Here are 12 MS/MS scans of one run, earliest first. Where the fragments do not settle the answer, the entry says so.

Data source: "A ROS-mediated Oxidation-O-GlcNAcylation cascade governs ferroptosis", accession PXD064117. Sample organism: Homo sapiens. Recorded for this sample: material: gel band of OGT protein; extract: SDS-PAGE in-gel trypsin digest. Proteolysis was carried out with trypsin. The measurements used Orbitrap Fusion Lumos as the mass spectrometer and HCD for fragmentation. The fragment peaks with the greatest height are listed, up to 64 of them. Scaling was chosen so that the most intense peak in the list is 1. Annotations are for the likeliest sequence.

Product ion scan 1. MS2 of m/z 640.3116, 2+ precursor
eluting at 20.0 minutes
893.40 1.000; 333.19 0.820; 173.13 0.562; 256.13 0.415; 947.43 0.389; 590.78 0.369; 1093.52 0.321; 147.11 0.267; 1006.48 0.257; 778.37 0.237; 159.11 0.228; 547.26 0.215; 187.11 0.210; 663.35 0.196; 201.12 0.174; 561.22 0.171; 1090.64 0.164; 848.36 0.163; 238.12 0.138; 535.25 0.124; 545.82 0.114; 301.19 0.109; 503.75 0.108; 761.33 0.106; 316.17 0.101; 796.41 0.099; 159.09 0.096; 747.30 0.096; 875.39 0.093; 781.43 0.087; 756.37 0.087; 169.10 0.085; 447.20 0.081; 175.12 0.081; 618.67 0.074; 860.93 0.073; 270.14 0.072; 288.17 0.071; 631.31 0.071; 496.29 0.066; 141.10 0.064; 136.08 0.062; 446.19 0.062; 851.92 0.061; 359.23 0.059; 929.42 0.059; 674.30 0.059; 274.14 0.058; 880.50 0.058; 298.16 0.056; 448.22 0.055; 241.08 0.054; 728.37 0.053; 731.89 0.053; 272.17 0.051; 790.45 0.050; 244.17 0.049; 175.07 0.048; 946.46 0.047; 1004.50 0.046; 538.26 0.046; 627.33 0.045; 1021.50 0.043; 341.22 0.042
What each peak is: y1 at 147.11, y2 at 333.19, y3 at 448.22, y4 at 535.25, y5 at 663.35, y6 at 778.37, y7 at 893.40, y7++ at 447.20, y8 at 1006.48, y8++ at 503.75, y9 at 1093.52, y9++ at 547.26, y10++ at 590.78, b2 at 187.11, b3 at 274.14, b9 at 947.43, y2-NH3 at 316.17, y7-H2O at 875.39, y9-H2O++ at 538.26, b2-H2O at 169.10, b3-H2O at 256.13, b9-H2O at 929.42, a2 at 159.11, precursor-H2O++ at 631.31, internal SI-CO at 173.13, internal SS at 175.07, internal SI at 201.12, internal N[+0.9840]DKS at 446.19, imm W at 159.09
Best hit: VSSIN[+0.9840]DKSDWK, 99%
Precursor neutral mass: 1278.609 Da

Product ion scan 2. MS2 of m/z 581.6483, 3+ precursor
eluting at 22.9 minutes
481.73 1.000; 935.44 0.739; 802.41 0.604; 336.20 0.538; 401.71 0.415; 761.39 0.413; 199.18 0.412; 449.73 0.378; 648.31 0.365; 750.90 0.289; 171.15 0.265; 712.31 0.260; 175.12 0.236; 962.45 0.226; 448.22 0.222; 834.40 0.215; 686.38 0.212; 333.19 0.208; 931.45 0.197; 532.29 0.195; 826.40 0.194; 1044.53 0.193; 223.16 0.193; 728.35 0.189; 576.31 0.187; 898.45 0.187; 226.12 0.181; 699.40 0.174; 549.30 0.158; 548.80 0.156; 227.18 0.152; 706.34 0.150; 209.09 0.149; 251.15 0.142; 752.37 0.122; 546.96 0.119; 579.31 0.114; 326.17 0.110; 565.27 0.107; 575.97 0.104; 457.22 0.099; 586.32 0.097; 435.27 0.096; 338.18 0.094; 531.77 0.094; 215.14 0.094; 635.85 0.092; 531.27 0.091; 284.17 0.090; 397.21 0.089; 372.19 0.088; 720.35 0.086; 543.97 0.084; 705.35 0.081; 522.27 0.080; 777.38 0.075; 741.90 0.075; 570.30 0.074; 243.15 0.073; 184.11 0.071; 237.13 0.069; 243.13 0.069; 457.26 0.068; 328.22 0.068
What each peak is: y1 at 175.12, y3 at 333.19, y4 at 448.22, y5 at 576.31, y6 at 705.35, y7 at 802.41, y7++ at 401.71, y8 at 931.45, y9 at 1044.53, y10++ at 579.31, y11++ at 635.85, y12++ at 686.38, y13++ at 750.90, b2 at 243.15, b3 at 372.19, b5 at 586.32, b6 at 699.40, y8-H2O++ at 457.22, y13-H2O++ at 741.90, b2-NH3 at 226.12, precursor-NH3+++ at 575.97, internal TLI at 328.22, internal ETLI at 457.26
Best hit: NKETLIIEPEKN[+0.9840]ASR, 99%
Precursor neutral mass: 1741.923 Da

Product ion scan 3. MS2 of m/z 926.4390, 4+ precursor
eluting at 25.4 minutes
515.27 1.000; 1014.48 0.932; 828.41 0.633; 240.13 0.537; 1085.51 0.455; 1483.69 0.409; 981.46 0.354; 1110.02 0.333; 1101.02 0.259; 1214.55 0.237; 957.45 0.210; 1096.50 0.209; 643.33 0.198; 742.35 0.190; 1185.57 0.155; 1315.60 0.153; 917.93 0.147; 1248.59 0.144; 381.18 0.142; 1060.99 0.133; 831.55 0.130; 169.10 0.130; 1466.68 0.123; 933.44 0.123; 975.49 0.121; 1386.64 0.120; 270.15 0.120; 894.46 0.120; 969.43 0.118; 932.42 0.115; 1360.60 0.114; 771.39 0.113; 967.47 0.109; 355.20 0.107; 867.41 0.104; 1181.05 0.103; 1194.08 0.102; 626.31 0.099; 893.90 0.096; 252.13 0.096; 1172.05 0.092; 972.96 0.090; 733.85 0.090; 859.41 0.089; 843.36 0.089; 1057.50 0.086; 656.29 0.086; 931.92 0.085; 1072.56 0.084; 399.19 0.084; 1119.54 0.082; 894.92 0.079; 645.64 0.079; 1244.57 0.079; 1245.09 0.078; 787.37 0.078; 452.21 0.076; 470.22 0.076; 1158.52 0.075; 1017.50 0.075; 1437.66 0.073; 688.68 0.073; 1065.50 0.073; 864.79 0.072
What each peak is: y4 at 515.27, y5 at 643.33, y6 at 771.39, y7 at 828.41, y8 at 957.45, y9 at 1014.48, y10 at 1085.51, y11 at 1214.55, y12 at 1315.60, y13 at 1386.64, y14 at 1483.69, y14++ at 742.35, y22++ at 1181.05, b3 at 355.20, b12 at 1244.57, b18++ at 981.46, b21++ at 1110.02, b23++ at 1194.08, b28++ at 1437.66, y5-NH3 at 626.31, y8-H2O++ at 470.22, b2-H2O at 240.13, b3-H2O++ at 169.10, b16-H2O++ at 859.41, b21-H2O++ at 1101.02, b23-NH3++ at 1185.57, internal PAT-H2O at 252.13, internal PAT at 270.15, internal PATE at 399.19
Best hit: EKPTDTEGLEGSPEKHEPSAVPATEAGEGQQPWGR with an M+1 precursor, 90%
Precursor neutral mass: 3701.727 Da (M+1 peak)

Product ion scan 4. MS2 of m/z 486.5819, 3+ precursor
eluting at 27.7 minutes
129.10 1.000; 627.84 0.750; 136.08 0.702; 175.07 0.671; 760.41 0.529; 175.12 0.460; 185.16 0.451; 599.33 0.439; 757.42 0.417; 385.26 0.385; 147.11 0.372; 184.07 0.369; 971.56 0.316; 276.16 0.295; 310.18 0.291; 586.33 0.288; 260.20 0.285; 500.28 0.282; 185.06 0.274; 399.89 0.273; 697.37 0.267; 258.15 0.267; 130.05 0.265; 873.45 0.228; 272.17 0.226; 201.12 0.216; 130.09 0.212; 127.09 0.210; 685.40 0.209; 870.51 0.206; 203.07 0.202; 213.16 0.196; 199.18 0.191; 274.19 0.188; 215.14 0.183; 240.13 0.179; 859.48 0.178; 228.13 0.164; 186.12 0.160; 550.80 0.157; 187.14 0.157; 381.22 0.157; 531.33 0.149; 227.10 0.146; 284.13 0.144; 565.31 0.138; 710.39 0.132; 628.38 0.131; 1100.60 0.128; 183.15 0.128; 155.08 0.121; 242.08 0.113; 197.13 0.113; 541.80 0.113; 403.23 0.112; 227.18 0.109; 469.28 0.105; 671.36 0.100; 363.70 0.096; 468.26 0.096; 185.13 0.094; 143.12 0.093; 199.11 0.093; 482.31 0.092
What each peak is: y1 at 175.12, y2 at 272.17, y3 at 385.26, y4 at 500.28, y5 at 628.38, y6 at 757.42, y7 at 870.51, y8 at 971.56, y9 at 1100.60, y9++ at 550.80, y10++ at 599.33, y10+++ at 399.89, y11++ at 627.84, y12++ at 671.36, b2 at 203.07, y9-H2O++ at 541.80, b2-H2O at 185.06, b3-H2O at 242.08, a2 at 175.07, internal GPE at 284.13
Best hit: DSGPETLEKDLPR with an M+1 precursor, 99%
Precursor neutral mass: 1456.724 Da (M+1 peak)

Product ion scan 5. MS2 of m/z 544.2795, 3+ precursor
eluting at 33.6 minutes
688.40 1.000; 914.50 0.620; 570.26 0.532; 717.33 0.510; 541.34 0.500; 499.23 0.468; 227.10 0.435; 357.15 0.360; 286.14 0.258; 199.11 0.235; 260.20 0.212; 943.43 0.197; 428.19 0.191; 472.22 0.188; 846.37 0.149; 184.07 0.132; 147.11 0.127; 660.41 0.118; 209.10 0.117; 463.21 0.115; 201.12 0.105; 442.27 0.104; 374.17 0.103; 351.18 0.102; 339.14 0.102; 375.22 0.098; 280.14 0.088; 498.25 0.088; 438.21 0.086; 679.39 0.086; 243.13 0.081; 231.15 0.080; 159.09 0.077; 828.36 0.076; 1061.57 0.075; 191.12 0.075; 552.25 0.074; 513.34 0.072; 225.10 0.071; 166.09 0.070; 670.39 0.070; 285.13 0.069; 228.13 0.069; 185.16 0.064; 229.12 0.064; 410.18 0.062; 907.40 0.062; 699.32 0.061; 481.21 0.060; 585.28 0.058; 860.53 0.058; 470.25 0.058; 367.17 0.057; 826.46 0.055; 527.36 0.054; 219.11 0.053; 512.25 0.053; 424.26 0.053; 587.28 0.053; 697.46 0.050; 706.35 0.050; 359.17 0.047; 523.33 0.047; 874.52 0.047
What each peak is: y3 at 357.15, y4 at 428.19, y5 at 499.23, y6 at 570.26, y7 at 717.33, y7++ at 359.17, y8 at 846.37, y9 at 943.43, y9++ at 472.22, b4 at 442.27, b5 at 541.34, b6 at 688.40, b8 at 914.50, b9 at 1061.57, y3-H2O at 339.14, y4-H2O at 410.18, y5-H2O at 481.21, y6-H2O at 552.25, y7-H2O at 699.32, y8-H2O at 828.36, y9-H2O++ at 463.21, b4-H2O at 424.26, b5-H2O at 523.33, b6-H2O at 670.39, a5 at 513.34, a6 at 660.41, internal FA-CO at 191.12, internal PE-CO at 199.11, internal EV-CO at 201.12, internal AH at 209.10, internal FA at 219.11, internal HS at 225.10, internal PE at 227.10, internal EV at 229.12, internal LE at 243.13, internal AAH at 280.14, internal AAAH at 351.18, internal AAHS at 367.17, internal FPE at 374.17, internal PEFAAA at 587.28
Best hit: KALEVFPEFAAAHSN, 99%
Precursor neutral mass: 1629.817 Da

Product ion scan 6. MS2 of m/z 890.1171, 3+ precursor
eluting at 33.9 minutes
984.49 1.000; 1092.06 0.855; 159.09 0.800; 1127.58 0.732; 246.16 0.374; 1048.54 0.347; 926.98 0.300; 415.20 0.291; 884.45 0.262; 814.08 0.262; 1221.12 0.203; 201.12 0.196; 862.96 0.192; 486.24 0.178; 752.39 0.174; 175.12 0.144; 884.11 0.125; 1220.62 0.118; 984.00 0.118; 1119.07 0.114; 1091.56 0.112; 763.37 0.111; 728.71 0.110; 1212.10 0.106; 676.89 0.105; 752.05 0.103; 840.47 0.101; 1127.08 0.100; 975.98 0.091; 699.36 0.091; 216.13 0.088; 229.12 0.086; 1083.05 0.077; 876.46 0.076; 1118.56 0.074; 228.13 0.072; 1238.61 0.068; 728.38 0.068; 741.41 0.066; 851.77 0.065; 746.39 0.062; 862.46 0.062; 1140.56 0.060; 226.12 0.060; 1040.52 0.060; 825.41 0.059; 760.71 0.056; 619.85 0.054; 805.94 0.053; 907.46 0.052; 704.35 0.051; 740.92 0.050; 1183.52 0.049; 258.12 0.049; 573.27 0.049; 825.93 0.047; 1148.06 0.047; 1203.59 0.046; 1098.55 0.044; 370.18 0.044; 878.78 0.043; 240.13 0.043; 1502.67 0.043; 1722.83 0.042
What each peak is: y1 at 175.12, y2 at 246.16, y8 at 840.47, y11++ at 619.85, y13++ at 740.92, y15++ at 862.46, y16++ at 926.98, y17++ at 984.49, y18++ at 1048.54, y19++ at 1092.06, y20++ at 1127.58, y20+++ at 752.05, y21++ at 1220.62, y21+++ at 814.08, y22+++ at 851.77, b2 at 229.12, b3 at 415.20, b4 at 486.24, b5 at 573.27, b21++ at 1212.10, y17-NH3++ at 975.98, y19-H2O++ at 1083.05, y20-H2O++ at 1118.56, y20-NH3++ at 1119.07, b21-NH3++ at 1203.59, b22-H2O++ at 1238.61, a2 at 201.12, precursor-H2O+++ at 884.11, precursor-NH3+++ at 884.45, internal SK at 216.13, internal WA at 258.12, imm W at 159.09, y13++ 13C at 741.41, y20+++ 13C at 752.39, y21++ 13C at 1221.12
Best hit: DLWASKN[+0.9840]ENEEILERPAQLANAR, 85%; or DLWASKNENEEILERPAQLAN[+0.9840]AR, 10%
Same sequence; the site is what is uncertain.
Precursor neutral mass: 2667.329 Da

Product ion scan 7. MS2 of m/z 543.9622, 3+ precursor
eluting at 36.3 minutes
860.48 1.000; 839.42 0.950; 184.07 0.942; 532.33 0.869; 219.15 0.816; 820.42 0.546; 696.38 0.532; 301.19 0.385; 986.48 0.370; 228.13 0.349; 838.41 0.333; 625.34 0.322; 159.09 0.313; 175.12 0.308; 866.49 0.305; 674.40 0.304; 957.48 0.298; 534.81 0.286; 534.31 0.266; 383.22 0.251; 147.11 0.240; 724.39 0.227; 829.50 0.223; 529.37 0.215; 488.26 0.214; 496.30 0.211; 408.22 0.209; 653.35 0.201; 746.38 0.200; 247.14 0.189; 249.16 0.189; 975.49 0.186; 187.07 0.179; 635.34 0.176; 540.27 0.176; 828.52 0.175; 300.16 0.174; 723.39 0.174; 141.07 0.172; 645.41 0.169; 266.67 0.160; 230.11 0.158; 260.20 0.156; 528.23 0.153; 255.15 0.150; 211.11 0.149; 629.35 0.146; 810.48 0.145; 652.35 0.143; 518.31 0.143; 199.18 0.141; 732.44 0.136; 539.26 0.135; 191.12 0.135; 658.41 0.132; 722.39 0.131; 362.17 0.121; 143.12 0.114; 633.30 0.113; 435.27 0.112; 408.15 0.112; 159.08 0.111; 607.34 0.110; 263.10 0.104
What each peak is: y1 at 175.12, y3 at 383.22, y4 at 496.30, y5 at 625.34, y6 at 696.38, y8 at 866.49, b4 at 488.26, b5 at 635.34, b7 at 820.42, y5-H2O at 607.34
Best hit: RMLSFQGLAELAHR with an M+1 precursor, 99%
Precursor neutral mass: 1628.865 Da (M+1 peak)

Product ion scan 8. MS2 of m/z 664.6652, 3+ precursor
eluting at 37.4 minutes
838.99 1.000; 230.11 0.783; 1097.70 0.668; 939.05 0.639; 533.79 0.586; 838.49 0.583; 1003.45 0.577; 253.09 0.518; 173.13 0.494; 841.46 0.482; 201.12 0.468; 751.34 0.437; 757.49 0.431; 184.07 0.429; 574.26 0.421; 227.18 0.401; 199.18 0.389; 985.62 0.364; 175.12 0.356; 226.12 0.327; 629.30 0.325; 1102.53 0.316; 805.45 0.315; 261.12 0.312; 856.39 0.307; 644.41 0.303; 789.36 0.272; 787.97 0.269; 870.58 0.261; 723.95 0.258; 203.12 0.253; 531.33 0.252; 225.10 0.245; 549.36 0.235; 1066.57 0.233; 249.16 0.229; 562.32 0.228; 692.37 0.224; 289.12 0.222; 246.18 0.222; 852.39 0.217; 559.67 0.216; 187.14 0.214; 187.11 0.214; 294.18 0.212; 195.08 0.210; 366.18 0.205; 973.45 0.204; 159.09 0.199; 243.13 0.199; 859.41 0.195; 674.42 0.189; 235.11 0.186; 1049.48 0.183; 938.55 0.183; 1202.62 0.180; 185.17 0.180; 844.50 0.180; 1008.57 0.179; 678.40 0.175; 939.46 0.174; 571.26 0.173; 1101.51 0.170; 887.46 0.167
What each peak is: y2 at 246.18, y6 at 692.37, y7 at 805.45, y10 at 1202.62, b2 at 253.09, b3 at 366.18, b6 at 789.36, b8 at 1049.48, b12++ at 751.34, a2 at 225.10
Best hit: DHLM[+15.9949]LYPYHLSDIMVK with an M+1 precursor, 90%
Precursor neutral mass: 1990.974 Da (M+1 peak)

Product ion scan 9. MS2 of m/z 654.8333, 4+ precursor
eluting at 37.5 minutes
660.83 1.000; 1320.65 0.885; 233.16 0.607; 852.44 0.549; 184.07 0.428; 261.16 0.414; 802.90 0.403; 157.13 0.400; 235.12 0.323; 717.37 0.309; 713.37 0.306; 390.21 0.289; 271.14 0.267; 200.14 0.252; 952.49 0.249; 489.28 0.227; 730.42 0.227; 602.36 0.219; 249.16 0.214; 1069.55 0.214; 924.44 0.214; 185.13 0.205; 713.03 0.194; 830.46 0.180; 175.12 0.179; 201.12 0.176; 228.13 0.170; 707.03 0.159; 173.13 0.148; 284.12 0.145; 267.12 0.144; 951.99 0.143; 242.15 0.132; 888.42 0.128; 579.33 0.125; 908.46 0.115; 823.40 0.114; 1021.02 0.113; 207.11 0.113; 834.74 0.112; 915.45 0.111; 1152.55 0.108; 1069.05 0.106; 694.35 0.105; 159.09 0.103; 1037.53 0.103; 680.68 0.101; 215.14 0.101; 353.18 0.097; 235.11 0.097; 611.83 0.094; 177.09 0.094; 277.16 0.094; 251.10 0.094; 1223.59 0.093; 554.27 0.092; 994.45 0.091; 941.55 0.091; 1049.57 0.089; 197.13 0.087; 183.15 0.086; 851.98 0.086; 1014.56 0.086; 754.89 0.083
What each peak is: y8 at 1014.56, y10++ at 611.83, y16++ at 951.99, y17+++ at 680.68, y18++ at 1069.05, y18+++ at 713.03, y21+++ at 834.74, b2 at 185.13, y11-NH3 at 1320.65, y11-NH3++ at 660.83, a2 at 157.13, y18+++ 13C at 713.37, y16++ 13C at 952.49, y18++ 13C at 1069.55
Best hit: LAYMPHTFFIGDHANMFPHLKK with an M+1 precursor, 30%; or something unlisted, 70%
Precursor neutral mass: 2615.304 Da (M+1 peak)

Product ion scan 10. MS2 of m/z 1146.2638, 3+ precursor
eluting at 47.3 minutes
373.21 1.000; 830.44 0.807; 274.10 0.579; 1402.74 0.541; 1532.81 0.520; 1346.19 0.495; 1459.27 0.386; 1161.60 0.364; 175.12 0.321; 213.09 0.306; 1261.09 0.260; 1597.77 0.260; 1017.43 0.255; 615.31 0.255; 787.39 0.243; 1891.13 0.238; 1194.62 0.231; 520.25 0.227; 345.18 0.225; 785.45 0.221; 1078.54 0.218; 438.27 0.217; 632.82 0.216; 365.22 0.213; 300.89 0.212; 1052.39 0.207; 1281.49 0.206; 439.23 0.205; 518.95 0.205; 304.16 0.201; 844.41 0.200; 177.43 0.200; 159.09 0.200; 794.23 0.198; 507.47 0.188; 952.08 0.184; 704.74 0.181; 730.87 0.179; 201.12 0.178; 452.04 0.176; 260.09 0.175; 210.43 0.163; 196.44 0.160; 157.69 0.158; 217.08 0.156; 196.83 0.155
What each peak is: y3 at 373.21, y7 at 787.39, y9 at 1017.43, y14 at 1597.77, y21++ at 1194.62, y24++ at 1346.19, y25++ at 1402.74, y26++ at 1459.27, b2 at 217.08, b3 at 274.10, b5 at 520.25, b28++ at 1532.81, b6-H2O at 615.31
Best hit: SEGVFLLTTTPRPVIVEPLEQLDDEDGLPEK, 90%
Precursor neutral mass: 3435.770 Da

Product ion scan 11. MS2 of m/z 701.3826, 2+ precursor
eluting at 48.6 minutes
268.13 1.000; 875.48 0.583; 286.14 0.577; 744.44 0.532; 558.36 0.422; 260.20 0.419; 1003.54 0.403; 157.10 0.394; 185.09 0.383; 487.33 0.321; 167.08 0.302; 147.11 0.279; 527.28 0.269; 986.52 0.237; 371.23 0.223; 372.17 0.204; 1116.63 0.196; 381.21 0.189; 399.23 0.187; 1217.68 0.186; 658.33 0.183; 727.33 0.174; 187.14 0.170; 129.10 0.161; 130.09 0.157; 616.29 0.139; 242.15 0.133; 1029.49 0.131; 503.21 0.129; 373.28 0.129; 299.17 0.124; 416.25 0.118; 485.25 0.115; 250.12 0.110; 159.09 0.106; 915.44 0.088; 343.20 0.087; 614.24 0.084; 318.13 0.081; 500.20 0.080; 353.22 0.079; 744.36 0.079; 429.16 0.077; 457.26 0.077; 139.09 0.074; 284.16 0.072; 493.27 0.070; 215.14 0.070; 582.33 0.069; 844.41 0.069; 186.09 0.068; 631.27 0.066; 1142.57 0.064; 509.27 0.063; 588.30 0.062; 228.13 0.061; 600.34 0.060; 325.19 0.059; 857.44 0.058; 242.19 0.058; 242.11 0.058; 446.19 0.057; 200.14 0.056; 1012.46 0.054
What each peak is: y1 at 147.11, y2 at 260.20, y3 at 373.28, y4 at 487.33, y5 at 558.36, y6 at 744.44, y7 at 875.48, y8 at 1003.54, y9 at 1116.63, y10 at 1217.68, b2 at 185.09, b3 at 286.14, b4 at 399.23, b5 at 527.28, b6 at 658.33, b7 at 844.41, b8 at 915.44, b9 at 1029.49, b10 at 1142.57, y1-H2O at 129.10, y1-NH3 at 130.09, y2-H2O at 242.19, y8-NH3 at 986.52, y10-H2O++ at 600.34, b2-H2O at 167.08, b3-H2O at 268.13, b4-H2O at 381.21, b5-H2O at 509.27, b9-NH3 at 1012.46, a2 at 157.10, a4 at 371.23, internal AN at 186.09, internal TL-CO at 187.14, internal NI-CO at 200.14, internal TL at 215.14, internal NI at 228.13, internal LQ at 242.15, internal ANI at 299.17, internal MW at 318.13, internal TLQ-H2O at 325.19, internal TLQ at 343.20, internal WAN at 372.17, internal QMW at 446.19, internal WANI at 485.25, internal MWAN at 503.21, imm W at 159.09
Best hit: PSTLQMWANILK, 99%
Precursor neutral mass: 1400.751 Da

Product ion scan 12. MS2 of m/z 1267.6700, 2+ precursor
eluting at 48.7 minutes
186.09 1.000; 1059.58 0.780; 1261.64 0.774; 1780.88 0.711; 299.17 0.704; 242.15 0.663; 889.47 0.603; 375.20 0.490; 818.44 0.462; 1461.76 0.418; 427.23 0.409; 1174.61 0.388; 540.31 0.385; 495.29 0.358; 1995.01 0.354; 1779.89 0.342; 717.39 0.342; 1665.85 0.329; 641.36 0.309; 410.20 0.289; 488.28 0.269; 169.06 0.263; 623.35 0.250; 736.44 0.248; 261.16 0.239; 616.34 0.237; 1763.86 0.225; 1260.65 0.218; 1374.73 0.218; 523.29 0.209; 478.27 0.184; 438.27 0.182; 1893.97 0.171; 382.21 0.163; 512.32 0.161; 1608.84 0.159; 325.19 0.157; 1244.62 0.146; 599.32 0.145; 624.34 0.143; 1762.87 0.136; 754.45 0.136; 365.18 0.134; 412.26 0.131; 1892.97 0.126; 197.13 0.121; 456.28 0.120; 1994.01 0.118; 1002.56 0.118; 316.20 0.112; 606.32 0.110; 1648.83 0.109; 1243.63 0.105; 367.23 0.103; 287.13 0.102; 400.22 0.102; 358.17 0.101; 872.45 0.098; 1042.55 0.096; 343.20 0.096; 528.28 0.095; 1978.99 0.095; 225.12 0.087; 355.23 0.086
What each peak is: y2 at 261.16, y3 at 375.20, y4 at 488.28, y5 at 616.34, y6 at 717.39, y7 at 818.44, y8 at 889.47, y9 at 1002.56, y10 at 1059.58, y11 at 1174.61, y12 at 1261.64, y13 at 1374.73, y14 at 1461.76, y15 at 1608.84, y16 at 1665.85, y17 at 1779.89, y18 at 1892.97, y19 at 1994.01, b2 at 186.09, b3 at 299.17, b4 at 427.23, b5 at 540.31, b6 at 641.36, b7 at 754.45, y3-NH3 at 358.17, y5-NH3 at 599.32, y8-NH3 at 872.45, y10-NH3 at 1042.55, y12-H2O at 1243.63, y17-NH3 at 1762.87, b2-NH3 at 169.06, b4-NH3 at 410.20, b5-NH3 at 523.29, b6-H2O at 623.35, b7-H2O at 736.44, a5 at 512.32, internal QI at 242.15, internal QIT-H2O at 325.19, internal QIT at 343.20, internal IQI at 355.23, internal IQIT at 456.28, y12-H2O 13C at 1244.62, y17-NH3 13C at 1763.86, y17 13C at 1780.88, y18 13C at 1893.97, y19 13C at 1995.01
Best hit: GQIQITINGFSISN[+0.9840]GLATTQINNK with an M+1 precursor, 90%
Precursor neutral mass: 2533.325 Da (M+1 peak)